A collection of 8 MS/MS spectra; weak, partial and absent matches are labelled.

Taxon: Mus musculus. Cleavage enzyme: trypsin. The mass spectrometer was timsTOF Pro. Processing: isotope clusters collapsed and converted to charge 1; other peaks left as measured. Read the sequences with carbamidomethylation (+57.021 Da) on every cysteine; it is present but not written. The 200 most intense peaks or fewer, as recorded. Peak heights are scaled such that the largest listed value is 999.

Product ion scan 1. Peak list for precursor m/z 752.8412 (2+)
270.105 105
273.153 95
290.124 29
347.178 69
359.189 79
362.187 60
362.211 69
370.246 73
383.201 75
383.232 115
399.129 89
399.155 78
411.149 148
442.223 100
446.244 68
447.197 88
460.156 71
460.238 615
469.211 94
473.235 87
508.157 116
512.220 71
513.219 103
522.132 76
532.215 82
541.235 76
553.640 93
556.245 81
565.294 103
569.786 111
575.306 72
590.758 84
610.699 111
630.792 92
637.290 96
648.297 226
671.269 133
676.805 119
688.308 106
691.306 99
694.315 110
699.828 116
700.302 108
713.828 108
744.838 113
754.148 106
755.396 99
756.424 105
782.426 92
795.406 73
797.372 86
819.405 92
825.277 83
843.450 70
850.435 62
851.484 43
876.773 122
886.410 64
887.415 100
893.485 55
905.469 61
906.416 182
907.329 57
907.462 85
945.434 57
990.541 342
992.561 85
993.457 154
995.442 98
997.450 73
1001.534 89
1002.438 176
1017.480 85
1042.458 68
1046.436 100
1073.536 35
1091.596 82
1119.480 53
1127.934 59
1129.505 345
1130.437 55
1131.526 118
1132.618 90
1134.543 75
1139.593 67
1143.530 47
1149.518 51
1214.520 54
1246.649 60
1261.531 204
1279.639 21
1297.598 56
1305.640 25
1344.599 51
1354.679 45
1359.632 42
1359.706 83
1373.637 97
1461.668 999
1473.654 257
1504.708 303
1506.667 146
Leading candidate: unassigned

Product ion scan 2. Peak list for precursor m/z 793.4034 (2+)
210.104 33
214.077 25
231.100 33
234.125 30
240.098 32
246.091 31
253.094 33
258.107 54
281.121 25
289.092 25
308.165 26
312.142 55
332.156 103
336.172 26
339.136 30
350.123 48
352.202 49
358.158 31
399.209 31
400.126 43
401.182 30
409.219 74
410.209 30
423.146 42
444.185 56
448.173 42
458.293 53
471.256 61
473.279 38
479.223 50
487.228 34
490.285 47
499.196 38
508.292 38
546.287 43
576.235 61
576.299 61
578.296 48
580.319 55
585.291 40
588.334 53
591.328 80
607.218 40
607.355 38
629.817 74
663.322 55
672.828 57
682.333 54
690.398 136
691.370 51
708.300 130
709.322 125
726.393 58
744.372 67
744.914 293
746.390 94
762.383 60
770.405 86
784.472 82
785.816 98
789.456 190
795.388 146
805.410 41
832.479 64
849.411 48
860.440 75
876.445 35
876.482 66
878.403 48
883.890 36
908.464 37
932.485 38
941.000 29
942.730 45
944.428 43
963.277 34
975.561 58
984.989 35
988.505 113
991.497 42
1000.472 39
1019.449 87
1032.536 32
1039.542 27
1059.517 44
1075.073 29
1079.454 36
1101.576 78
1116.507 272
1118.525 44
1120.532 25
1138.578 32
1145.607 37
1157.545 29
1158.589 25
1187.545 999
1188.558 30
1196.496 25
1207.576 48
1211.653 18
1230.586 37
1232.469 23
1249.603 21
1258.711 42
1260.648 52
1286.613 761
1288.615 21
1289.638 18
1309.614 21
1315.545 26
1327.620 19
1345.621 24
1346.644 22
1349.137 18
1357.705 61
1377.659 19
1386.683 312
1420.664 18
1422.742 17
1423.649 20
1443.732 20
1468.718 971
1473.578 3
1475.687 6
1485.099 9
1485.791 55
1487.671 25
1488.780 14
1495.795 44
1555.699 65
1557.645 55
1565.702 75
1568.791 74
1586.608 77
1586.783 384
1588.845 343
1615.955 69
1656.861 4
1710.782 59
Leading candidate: none found

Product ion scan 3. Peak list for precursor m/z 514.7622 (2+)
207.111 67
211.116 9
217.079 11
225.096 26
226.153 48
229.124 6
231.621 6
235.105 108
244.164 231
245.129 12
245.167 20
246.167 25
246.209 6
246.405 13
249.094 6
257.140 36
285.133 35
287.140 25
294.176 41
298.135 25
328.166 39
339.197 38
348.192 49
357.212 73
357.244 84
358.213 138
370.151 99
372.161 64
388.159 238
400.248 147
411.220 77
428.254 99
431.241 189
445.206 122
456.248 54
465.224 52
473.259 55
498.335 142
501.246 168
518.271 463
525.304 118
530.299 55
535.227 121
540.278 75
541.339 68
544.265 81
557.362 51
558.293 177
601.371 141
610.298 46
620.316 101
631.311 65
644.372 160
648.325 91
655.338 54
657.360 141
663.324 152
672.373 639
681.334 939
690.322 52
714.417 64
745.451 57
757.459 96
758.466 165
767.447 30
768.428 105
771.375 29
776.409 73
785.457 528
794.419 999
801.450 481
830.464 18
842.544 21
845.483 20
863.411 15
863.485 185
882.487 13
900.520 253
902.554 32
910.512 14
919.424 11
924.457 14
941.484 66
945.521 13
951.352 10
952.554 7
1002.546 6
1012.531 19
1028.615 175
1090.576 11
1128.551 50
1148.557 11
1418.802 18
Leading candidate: SFLYSHFK, 0.95
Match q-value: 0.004 | Protein: Leukotriene A-4 hydrolase (Lta4h, P24527) | Residues the ladder does not order: F7-K8
Peak annotations: 207.11 = a2, 235.11 = b2, 294.18 = y2, 348.19 = b3, 370.15 = internal-YSH-H2O, 388.16 = internal-YSH, 431.24 = y3, 501.25 = y4-NH3, 518.27 = y4, 535.23 = internal-YSHF, 663.32 = y5-H2O, 681.33 = y5, 776.41 = y6-H2O, 794.42 = y6, 924.46 = y7-NH3, 941.48 = y7

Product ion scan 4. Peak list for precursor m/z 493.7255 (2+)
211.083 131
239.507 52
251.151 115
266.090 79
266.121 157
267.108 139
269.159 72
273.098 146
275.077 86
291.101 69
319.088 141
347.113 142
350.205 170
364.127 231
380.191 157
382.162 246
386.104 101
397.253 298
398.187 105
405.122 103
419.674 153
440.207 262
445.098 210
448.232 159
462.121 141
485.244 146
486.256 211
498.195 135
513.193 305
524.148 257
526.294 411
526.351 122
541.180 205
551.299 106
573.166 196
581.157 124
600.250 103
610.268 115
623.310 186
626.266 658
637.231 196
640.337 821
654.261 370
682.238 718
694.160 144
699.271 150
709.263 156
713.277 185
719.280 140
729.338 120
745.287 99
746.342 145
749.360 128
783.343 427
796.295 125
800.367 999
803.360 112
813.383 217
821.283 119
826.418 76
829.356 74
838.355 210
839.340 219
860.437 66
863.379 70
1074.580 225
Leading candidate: WCNEHLK, 0.70
Peak annotations: 347.11 = b2, 380.19 = internal-EHL, 397.25 = y3, 526.29 = y4, 541.18 = internal-CNEH, 623.31 = y5-NH3, 640.34 = y5, 783.34 = y6-NH3, 800.37 = y6

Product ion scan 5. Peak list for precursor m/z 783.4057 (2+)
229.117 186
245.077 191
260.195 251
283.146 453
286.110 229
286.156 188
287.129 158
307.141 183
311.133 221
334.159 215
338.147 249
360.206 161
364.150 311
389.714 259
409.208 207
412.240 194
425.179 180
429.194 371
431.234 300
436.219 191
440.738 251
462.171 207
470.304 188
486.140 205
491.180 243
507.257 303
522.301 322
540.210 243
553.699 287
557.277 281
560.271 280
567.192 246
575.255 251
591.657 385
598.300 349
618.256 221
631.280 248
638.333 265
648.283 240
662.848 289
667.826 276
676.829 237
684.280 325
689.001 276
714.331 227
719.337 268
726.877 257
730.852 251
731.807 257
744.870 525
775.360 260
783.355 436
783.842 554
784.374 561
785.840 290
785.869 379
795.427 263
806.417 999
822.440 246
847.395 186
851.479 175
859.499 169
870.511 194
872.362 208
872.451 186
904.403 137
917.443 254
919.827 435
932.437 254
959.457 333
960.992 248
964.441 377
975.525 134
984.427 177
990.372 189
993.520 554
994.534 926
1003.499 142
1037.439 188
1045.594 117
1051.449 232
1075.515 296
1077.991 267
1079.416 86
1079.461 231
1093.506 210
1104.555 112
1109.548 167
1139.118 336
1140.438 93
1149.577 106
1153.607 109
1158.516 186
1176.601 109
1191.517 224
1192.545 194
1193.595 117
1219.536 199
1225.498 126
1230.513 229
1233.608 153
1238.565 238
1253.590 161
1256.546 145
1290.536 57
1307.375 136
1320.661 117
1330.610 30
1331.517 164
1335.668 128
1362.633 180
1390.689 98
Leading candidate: no confident match

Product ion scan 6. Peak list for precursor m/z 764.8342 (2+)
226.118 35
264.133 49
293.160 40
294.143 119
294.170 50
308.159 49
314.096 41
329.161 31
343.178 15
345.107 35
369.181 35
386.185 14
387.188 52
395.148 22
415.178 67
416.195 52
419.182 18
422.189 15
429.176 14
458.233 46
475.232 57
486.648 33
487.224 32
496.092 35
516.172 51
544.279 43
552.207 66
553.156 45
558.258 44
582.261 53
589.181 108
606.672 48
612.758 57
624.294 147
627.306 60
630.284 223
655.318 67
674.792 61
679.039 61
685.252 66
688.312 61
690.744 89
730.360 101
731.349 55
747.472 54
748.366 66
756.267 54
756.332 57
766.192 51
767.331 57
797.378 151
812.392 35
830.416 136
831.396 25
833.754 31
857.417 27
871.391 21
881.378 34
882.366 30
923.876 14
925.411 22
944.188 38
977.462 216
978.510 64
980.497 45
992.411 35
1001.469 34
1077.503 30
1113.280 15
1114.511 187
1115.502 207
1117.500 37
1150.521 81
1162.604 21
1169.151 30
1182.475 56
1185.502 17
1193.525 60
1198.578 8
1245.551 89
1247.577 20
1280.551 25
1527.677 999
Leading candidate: unidentified

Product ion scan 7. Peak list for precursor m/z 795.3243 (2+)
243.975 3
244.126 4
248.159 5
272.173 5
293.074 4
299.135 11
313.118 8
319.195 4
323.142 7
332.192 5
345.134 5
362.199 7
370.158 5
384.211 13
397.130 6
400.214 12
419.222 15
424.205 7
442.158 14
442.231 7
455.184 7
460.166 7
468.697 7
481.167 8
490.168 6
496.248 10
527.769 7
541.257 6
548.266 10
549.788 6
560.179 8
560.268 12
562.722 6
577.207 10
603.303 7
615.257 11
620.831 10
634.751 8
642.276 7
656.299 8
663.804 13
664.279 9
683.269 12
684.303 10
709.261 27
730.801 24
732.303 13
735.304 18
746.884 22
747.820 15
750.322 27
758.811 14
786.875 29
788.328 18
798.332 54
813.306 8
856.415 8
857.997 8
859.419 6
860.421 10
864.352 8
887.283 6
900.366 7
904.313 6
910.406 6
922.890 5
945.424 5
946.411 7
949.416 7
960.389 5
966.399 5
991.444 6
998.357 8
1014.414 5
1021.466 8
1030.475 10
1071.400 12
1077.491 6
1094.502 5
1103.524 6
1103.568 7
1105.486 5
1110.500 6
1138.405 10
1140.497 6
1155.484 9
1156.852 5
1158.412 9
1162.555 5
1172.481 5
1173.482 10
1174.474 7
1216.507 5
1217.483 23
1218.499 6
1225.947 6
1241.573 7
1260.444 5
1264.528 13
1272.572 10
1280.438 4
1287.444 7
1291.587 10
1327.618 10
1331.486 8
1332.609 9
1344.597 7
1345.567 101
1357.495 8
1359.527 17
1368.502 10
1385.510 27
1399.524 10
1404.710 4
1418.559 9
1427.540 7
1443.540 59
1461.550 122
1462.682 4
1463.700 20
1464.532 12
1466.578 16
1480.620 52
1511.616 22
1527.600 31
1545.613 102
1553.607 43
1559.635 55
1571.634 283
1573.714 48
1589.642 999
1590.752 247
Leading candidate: no peptide assigned

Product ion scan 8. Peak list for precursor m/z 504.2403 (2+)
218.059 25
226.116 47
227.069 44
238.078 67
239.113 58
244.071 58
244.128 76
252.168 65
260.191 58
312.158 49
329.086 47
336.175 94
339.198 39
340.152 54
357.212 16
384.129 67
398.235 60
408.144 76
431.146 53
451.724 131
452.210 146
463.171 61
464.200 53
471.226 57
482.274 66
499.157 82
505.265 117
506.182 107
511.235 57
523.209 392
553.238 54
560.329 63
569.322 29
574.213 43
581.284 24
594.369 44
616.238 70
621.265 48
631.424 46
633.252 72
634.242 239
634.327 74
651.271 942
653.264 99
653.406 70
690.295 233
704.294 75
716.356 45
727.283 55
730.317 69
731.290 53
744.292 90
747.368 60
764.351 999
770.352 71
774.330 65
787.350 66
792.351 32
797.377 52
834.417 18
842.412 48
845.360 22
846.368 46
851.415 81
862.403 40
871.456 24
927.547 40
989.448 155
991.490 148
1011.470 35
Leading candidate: DKLQCGMR, 0.55
Peak annotations: 218.06 = internal-CG, 226.12 = b2-H2O, 244.13 = b2, 339.20 = b3-H2O, 357.21 = b3, 506.18 = y4-NH3, 523.21 = y4, 634.24 = y5-NH3, 651.27 = y5, 764.35 = y6